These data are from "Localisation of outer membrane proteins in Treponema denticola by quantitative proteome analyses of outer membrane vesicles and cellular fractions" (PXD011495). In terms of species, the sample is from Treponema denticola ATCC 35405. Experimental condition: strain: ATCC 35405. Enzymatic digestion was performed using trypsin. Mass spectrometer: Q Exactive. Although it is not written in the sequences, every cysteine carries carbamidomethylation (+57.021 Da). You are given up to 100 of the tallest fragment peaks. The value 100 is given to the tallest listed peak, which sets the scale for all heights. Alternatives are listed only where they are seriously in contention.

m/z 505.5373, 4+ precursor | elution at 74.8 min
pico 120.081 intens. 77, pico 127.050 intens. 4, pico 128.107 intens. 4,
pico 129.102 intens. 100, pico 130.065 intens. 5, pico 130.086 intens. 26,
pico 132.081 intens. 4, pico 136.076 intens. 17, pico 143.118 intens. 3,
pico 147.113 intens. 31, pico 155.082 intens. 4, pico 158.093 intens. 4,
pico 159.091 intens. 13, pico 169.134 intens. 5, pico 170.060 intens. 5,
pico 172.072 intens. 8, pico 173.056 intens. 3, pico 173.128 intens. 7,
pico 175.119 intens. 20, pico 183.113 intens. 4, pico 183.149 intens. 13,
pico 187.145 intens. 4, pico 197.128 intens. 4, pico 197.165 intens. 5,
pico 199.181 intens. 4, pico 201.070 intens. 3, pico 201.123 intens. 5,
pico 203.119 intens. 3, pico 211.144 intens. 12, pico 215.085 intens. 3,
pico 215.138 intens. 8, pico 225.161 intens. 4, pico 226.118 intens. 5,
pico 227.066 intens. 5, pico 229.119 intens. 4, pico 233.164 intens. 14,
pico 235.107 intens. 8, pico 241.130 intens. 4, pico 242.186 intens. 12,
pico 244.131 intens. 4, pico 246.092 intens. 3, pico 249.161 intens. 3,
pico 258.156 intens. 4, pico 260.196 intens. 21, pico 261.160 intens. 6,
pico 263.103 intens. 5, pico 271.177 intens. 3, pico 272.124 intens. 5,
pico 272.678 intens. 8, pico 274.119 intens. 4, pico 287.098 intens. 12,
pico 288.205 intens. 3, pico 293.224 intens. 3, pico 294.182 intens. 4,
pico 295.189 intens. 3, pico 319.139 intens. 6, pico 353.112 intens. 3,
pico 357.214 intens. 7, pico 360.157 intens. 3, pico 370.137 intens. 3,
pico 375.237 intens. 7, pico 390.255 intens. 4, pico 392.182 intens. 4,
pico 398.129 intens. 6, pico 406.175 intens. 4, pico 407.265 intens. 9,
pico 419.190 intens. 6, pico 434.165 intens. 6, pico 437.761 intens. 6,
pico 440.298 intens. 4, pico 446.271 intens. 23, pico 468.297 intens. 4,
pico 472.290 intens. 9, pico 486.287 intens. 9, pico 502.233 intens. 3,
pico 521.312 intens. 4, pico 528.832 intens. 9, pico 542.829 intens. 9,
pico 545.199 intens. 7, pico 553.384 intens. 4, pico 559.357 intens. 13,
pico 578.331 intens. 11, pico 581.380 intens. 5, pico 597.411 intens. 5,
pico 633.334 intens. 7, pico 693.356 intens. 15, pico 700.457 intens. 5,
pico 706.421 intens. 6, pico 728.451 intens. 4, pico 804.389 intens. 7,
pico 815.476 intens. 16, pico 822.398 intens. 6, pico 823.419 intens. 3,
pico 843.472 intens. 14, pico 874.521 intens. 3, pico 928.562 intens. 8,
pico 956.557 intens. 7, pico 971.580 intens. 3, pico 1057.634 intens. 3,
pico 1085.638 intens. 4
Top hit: LKDFITRPLLEDGNFLK (prob. 99%)
Modifications: none
Elemental formula: C94H151N23O26
Precursor mass error: +0.0 ppm
Share of listed intensity explained: 46%
Bond coverage: 12 of 16
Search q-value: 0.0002
Organism: Treponema denticola
Residues the ladder does not order: L1-K2, F4-R7
Ion assignments: y1-H2O (129.102), Imm-F (120.081), y1 (147.113), y1-NH3 (130.086), y2 (260.196), y6 (693.356), int. DGN (287.098), b2 (242.186), y5 (578.331), b9^2+ (542.829), b8^2+ (486.287), y3 (407.265), b3 (357.214), y7-H2O (804.389), int. GNF (319.139), y7 (822.398), b7^2+ (437.761), y4^2+ (261.160), int. DGNF (434.165), int. ITRP (468.297), b4-NH3^2+ (244.131), y4 (521.312), b2-NH3 (225.161), b7 (874.521)